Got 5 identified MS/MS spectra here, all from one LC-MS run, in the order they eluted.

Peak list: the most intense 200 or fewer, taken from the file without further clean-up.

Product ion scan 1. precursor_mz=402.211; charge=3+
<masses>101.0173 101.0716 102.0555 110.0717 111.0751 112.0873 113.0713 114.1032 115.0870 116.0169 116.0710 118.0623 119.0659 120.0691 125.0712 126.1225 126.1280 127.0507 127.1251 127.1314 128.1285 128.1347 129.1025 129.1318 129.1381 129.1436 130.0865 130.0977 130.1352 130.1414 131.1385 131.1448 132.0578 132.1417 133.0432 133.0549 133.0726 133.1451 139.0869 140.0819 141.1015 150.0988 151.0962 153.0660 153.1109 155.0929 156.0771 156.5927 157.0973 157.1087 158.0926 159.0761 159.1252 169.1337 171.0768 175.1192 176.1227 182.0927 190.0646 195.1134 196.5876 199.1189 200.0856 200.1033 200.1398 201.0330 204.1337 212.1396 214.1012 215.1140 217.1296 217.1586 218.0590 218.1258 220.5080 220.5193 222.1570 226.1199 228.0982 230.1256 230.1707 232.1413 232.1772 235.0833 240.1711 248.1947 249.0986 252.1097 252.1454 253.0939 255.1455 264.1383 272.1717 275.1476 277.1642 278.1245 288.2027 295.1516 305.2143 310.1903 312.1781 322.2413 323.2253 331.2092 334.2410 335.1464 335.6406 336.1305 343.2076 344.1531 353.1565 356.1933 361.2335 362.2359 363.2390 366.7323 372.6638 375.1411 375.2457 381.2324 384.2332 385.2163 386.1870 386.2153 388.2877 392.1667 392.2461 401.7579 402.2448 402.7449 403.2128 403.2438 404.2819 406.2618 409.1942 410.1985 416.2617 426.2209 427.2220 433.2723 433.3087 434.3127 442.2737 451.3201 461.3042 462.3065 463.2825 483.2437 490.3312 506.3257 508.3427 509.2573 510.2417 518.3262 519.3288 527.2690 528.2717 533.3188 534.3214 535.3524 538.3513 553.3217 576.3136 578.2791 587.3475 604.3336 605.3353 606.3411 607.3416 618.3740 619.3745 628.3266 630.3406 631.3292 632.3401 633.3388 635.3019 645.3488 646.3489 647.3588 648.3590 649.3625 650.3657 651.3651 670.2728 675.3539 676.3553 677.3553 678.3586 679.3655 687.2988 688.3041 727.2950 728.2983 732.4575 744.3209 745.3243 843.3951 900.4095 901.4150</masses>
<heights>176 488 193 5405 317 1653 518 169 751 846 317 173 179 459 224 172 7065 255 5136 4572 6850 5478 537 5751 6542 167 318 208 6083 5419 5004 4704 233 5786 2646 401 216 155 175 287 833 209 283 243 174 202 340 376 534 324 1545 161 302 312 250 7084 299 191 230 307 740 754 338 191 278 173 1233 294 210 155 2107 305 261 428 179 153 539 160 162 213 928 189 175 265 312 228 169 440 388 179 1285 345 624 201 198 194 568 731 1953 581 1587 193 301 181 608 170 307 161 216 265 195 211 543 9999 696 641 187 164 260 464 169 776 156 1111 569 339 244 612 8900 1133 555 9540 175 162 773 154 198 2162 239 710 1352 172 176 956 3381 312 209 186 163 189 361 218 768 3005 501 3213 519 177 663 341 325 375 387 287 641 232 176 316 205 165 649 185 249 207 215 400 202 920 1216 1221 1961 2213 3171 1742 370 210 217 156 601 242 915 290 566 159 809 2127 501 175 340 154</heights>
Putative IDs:
1) [TMTpro]-GVGC[Carbamidomethyl]TNHR (secure)
Mods: a TMTpro tag on the N-terminus and carbamidomethylation on C4
Elemental formula: C42[13C]7H82N16[15N]2O15S
Measured neutral mass: 1203.611 Da
Identified fragments: 110.07: immonium H, 111.08: immonium H M+1, 112.09: immonium R-NH3, 126.12: reporter ion, 126.13: reporter ion, 127.13: reporter ion, 127.13: reporter ion, 128.13: reporter ion, 128.13: reporter ion, 129.10: int(VG-CO), 129.13: reporter ion, 129.14: reporter ion, 129.14: reporter ion, 130.14: reporter ion, 130.14: reporter ion, 131.14: reporter ion, 131.14: reporter ion, 132.14: reporter ion, 133.04: immonium C(cam), 133.15: reporter ion, 156.59: y2++, 157.10: int(VG), 157.11: y1-H2O+, 158.09: y1-NH3+, 175.12: y1+, 176.12: y1+ M+1, 190.06: int(GC[Carbamidomethyl]-CO), 218.06: int(GC[Carbamidomethyl]), 252.11: int(NH), 264.14: y4++, 295.15: y2-NH3+, 305.21: intact tag, 312.18: y2+, 334.24: a1+, 335.15: y5-H2O++, 335.64: y5-NH3++, 344.15: y5++, 353.16: int(TNH), 362.24: b1+, 363.24: b1+ M+1, 372.66: y6++, 409.19: y3-NH3+, 410.20: y3-NH3+ M+1, 426.22: y3+, 427.22: y3+ M+1, 433.31: a2+, 434.31: a2+ M+1, 461.30: b2+, 462.31: b2+ M+1, 490.33: a3+, 509.26: y4-H2O+, 510.24: y4-NH3+, 518.33: b3+, 519.33: b3+ M+1, 527.27: y4+, 528.27: y4+ M+1, 650.37: a4+, 651.37: a4+ M+1, 670.27: y5-NH3+, 678.36: b4+, 679.37: b4+ M+1, 687.30: y5+, 688.30: y5+ M+1, 727.30: y6-NH3+, 728.30: y6-NH3+ M+1, 744.32: y6+, 745.32: y6+ M+1, 843.40: y7+

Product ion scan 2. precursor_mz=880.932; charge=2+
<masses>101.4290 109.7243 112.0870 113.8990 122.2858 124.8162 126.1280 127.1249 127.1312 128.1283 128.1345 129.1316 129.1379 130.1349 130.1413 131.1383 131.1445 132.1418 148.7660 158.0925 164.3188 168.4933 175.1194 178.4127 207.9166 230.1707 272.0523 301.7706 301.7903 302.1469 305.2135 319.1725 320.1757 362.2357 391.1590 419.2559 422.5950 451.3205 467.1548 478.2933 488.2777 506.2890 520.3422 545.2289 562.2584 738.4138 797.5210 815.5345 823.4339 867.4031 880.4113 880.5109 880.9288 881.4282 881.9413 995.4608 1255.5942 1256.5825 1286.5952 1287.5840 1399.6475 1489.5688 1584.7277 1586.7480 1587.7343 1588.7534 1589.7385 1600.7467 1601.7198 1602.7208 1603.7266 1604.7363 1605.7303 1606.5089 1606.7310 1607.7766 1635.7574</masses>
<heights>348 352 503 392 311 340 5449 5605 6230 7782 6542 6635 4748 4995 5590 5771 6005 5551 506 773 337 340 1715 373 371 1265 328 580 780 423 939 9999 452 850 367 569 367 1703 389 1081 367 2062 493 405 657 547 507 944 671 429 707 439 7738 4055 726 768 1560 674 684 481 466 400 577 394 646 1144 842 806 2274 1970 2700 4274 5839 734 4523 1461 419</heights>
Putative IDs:
1) [TMTpro]-GGSPYGAGTFAGDGSR (secure)
Mods: a TMTpro tag on the N-terminus
Elemental formula: C69[13C]7H114N20[15N]2O26
Measured neutral mass: 1759.849 Da
Identified fragments: 112.09: immonium R-NH3, 126.13: reporter ion, 127.12: reporter ion, 127.13: reporter ion, 128.13: reporter ion, 128.13: reporter ion, 129.13: reporter ion, 129.14: reporter ion, 130.13: reporter ion, 130.14: reporter ion, 131.14: reporter ion, 131.14: reporter ion, 132.14: reporter ion, 158.09: y1-NH3+, 175.12: y1+, 302.15: y3-NH3+, 305.21: intact tag, 319.17: y3+, 320.18: y3+ M+1, 362.24: b1+, 419.26: b2+, 478.29: a3+, 488.28: b3-H2O+, 506.29: b3+, 545.23: y6-NH3+, 562.26: y6+, 823.43: b6+, 867.40: y9+, 880.93: parent++, 881.43: parent++ M+1, 995.46: y11+, 1255.59: y13+, 1399.65: y15+, 1586.75: b15+

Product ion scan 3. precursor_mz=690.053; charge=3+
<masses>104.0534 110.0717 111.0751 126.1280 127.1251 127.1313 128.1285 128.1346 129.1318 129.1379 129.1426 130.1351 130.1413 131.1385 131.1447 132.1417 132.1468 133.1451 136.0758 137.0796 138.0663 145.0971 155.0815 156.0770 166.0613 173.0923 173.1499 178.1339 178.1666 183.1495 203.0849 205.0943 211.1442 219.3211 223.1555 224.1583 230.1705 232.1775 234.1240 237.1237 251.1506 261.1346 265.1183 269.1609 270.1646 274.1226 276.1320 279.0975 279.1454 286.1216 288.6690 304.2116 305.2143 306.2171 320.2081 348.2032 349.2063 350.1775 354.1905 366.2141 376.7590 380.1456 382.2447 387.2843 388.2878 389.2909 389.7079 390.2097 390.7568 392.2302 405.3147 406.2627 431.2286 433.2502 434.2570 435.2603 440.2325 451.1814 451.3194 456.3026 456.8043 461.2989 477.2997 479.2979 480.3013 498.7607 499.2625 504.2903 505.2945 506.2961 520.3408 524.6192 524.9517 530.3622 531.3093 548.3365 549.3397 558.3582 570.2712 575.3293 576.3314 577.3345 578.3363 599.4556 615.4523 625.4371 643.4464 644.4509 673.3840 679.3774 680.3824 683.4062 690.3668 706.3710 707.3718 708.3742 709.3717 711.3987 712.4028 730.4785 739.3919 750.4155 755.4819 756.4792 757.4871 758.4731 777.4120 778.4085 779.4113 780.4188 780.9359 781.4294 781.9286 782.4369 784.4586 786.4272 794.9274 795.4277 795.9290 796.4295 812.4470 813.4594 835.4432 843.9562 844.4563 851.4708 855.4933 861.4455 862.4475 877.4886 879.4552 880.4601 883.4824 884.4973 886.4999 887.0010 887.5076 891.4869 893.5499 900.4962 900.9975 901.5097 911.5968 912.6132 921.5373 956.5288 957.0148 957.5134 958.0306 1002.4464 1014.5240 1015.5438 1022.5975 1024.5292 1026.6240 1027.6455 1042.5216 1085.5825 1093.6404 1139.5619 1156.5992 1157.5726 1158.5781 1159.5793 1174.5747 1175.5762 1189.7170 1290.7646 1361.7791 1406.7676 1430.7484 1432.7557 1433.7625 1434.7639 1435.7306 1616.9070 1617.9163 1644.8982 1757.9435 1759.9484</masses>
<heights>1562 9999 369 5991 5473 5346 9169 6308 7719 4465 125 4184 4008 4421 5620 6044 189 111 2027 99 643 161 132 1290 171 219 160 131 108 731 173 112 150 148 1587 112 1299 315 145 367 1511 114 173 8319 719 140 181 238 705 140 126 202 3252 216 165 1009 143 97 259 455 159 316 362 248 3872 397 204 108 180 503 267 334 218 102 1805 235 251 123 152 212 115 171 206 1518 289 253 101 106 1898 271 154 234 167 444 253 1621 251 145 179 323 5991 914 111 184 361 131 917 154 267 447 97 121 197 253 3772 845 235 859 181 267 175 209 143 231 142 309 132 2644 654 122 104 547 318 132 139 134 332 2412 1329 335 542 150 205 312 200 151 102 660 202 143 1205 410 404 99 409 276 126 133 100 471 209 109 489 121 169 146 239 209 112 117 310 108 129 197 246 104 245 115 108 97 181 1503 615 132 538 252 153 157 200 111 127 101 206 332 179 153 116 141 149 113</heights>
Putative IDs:
1) [TMTpro]-EAAMATYDK[TMTpro]PIHI (secure)
Mods: a TMTpro tag on the N-terminus and a TMTpro tag on K9
Elemental formula: C81[13C]14H152N18[15N]4O26S
Measured neutral mass: 2067.137 Da
Identified fragments: 104.05: immonium M, 110.07: immonium H, 111.08: immonium H M+1, 126.13: reporter ion, 127.13: reporter ion, 127.13: reporter ion, 128.13: reporter ion, 128.13: reporter ion, 129.13: reporter ion, 129.14: reporter ion, 129.14: reporter ion, 130.14: reporter ion, 130.14: reporter ion, 131.14: reporter ion, 131.14: reporter ion, 132.14: reporter ion, 132.15: reporter ion, 133.15: reporter ion, 136.08: immonium Y, 137.08: immonium Y M+1, 145.10: int(AT-CO), 155.08: int(AT-H2O), 173.09: int(AT), 183.15: int(PI-CO), 203.08: int(AM), 211.14: int(PI), 237.12: int(TY-CO), 251.15: y2-H2O+, 265.12: int(TY), 269.16: y2+, 270.16: y2+ M+1, 274.12: int(AAM), 279.10: int(YD), 305.21: intact tag, 306.22: intact tag M+1, 348.20: int(PIH), 349.21: int(PIH) M+1, 380.15: int(TYD), 382.24: y3+, 406.26: a1+, 434.26: b1+, 435.26: b1+ M+1, 451.18: int(ATYD), 456.30: y5++, 456.80: y5++ M+1, 477.30: a2+, 479.30: y4+, 480.30: y4+ M+1, 505.29: b2+, 506.30: b2+ M+1, 530.36: int(K[TMTpro]P), 548.34: a3+, 549.34: a3+ M+1, 576.33: b3+, 577.33: b3+ M+1, 578.34: b3+ M+2, 643.45: int(K[TMTpro]PI), 644.45: int(K[TMTpro]PI) M+1, 679.38: a4+, 680.38: a4+ M+1, 707.37: b4+, 708.37: b4+ M+1, 709.37: b4+ M+2, 711.40: int(YDK[TMTpro]), 712.40: int(YDK[TMTpro]) M+1, 750.42: a5+, 758.47: int(DK[TMTpro]PI), 778.41: b5+, 779.41: b5+ M+1, 780.42: b5+ M+2, 786.43: b9-H2O++, 795.43: b9++, 795.93: b9++ M+1, 796.43: b9++ M+2, 812.45: int(TYDK[TMTpro]), 835.44: b10-NH3++, 843.96: b10++, 844.46: b10++ M+1, 861.45: b6-H2O+, 862.45: b6-H2O+ M+1, 879.46: b6+, 880.46: b6+ M+1, 891.49: b11-H2O++, 900.50: b11++, 901.00: b11++ M+1, 911.60: y5+, 1014.52: a7+, 1026.62: y6+, 1042.52: b7+, 1361.78: y9+

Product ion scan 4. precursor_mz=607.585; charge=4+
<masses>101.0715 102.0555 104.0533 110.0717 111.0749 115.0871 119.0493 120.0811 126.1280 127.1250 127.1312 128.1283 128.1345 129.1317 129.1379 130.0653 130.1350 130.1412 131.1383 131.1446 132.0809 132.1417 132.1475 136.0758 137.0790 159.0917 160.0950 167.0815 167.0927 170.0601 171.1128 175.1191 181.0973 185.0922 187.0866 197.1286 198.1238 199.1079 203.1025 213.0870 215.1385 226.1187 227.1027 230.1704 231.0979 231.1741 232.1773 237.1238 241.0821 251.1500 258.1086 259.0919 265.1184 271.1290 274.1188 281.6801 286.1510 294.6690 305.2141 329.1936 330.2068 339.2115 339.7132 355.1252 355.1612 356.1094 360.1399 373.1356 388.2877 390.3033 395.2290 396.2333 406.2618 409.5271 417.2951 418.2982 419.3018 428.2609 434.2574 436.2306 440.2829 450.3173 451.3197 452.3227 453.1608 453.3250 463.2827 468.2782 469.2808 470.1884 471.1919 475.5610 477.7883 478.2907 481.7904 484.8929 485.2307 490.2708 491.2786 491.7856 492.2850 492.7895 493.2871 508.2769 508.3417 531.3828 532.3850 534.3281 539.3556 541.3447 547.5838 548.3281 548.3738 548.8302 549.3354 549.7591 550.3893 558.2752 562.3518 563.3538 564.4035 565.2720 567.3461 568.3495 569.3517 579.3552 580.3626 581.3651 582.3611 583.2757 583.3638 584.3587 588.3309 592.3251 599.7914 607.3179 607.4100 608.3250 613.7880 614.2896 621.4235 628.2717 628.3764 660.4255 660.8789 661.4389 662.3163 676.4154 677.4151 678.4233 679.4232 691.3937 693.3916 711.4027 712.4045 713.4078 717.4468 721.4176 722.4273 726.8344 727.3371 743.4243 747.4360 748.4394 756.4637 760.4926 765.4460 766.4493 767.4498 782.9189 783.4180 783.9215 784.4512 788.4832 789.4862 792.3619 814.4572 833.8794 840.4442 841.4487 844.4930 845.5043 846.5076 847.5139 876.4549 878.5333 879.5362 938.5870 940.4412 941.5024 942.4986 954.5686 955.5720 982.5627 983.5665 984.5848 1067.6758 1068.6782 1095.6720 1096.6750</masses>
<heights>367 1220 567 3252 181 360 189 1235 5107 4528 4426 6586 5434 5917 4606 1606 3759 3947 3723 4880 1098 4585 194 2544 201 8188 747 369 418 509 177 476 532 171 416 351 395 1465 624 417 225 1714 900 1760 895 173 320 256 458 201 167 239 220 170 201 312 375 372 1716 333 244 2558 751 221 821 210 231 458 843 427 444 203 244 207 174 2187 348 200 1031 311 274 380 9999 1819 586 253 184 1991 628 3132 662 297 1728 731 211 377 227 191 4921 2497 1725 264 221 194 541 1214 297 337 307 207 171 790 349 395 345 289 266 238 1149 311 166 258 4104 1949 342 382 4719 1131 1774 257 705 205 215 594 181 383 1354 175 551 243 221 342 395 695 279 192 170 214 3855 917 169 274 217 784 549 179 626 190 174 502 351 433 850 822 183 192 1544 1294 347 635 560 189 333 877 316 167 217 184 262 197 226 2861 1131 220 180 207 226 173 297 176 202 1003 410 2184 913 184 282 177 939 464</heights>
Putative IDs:
1) [TMTpro]-LIEGAGHLPQEDWPEK[TMTpro] (secure)
Mods: a TMTpro tag on the N-terminus and a TMTpro tag on K16
Elemental formula: C98[13C]14H173N23[15N]4O32
Measured neutral mass: 2426.311 Da
Identified fragments: 101.07: immonium Q, 102.06: immonium E, 110.07: immonium H, 111.07: immonium H M+1, 126.13: reporter ion, 127.13: reporter ion, 127.13: reporter ion, 128.13: reporter ion, 128.13: reporter ion, 129.13: reporter ion, 129.14: reporter ion, 130.14: reporter ion, 130.14: reporter ion, 131.14: reporter ion, 131.14: reporter ion, 132.14: reporter ion, 132.15: reporter ion, 159.09: immonium W, 160.10: immonium W M+1, 198.12: int(PQ-CO), 199.11: int(PE-CO), 226.12: int(PQ), 227.10: int(PE), 251.15: int(HL), 258.11: int(QE), 281.68: y2-H2O++, 305.21: intact tag, 330.21: y3-H2O++, 339.21: y3++, 339.71: y3++ M+1, 355.13: int(QED-H2O), 355.16: int(PQE), 373.14: int(QED), 390.30: a1+, 418.30: b1+, 419.30: b1+ M+1, 451.32: y1+, 452.32: y1+ M+1, 453.33: y1+ M+2, 470.19: int(PQED), 471.19: int(PQED) M+1, 531.38: b2+, 532.39: b2+ M+1, 548.33: b8++, 548.83: b8++ M+1, 549.34: b8++ M+2, 562.35: y2-H2O+, 563.35: y2-H2O+ M+1, 580.36: y2+, 581.37: y2+ M+1, 660.43: b3+, 660.88: b10++, 677.42: y3+, 678.42: y3+ M+1, 679.42: y3+ M+2, 717.45: b4+, 760.49: a5+, 782.92: b12++, 783.42: b12++ M+1, 783.92: b12++ M+2, 788.48: b5+, 789.49: b5+ M+1, 845.50: b6+, 846.51: b6+ M+1, 847.51: b6+ M+2, 954.57: a7+, 955.57: a7+ M+1, 982.56: b7+, 983.57: b7+ M+1
Probable co-eluting peptide: [TMTpro]-YVPTITEEMK[TMTpro], 3+, precursor 607.01. Ions: 567.35: b2+, 582.36: y2+, 711.40: y3+, 765.45: b4+, 840.44: y4+, 878.53: b5+

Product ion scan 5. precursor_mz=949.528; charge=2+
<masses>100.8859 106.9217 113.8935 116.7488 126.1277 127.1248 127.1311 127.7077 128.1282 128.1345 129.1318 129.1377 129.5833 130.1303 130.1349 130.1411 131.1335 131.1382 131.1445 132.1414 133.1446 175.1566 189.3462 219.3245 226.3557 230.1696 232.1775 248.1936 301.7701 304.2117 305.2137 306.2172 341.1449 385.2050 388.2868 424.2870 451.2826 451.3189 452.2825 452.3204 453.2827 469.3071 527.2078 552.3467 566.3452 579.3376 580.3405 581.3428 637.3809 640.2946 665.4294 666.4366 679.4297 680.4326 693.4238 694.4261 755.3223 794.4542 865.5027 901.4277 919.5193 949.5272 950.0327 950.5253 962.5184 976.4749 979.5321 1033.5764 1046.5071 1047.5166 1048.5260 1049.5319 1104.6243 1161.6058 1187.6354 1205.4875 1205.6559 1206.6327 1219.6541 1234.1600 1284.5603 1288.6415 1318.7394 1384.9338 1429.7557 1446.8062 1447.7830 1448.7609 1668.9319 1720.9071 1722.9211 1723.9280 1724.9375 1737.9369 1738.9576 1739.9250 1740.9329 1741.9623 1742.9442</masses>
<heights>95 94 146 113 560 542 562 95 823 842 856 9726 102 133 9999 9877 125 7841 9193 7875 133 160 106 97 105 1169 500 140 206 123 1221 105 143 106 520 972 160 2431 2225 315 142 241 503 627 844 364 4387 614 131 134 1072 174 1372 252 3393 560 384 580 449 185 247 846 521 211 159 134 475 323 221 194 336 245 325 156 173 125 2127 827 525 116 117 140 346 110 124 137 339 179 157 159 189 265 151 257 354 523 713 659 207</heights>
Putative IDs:
1) [TMTpro]-FQLPENADLDK[TMTpro] (secure)
Mods: a TMTpro tag on the N-terminus and a TMTpro tag on K11
Elemental formula: C73[13C]14H138N16[15N]4O26
Measured neutral mass: 1897.041 Da
Identified fragments: 126.13: reporter ion, 127.12: reporter ion, 127.13: reporter ion, 128.13: reporter ion, 128.13: reporter ion, 129.13: reporter ion, 129.14: reporter ion, 130.13: reporter ion, 130.13: reporter ion, 130.14: reporter ion, 131.13: reporter ion, 131.14: reporter ion, 131.14: reporter ion, 132.14: reporter ion, 133.14: reporter ion, 305.21: intact tag, 306.22: intact tag M+1, 341.14: int(PEN), 424.29: a1+, 451.32: y1+, 452.28: b1+, 452.32: y1+ M+1, 453.28: b1+ M+1, 527.21: int(PENAD), 552.35: a2+, 566.35: y2+, 580.34: b2+, 581.34: b2+ M+1, 640.29: int(PENADL), 665.43: a3+, 666.44: a3+ M+1, 679.43: y3+, 680.43: y3+ M+1, 693.42: b3+, 694.43: b3+ M+1, 794.45: y4+, 919.52: b5+, 949.53: parent++, 950.03: parent++ M+1, 962.52: y6-NH3+, 979.53: y6+, 1429.76: y10-NH3+

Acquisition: The sample was prepared from Arabidopsis thaliana. For digestion, trypsin was used. Precursors were fragmented using HCD; instrument: Q Exactive HF.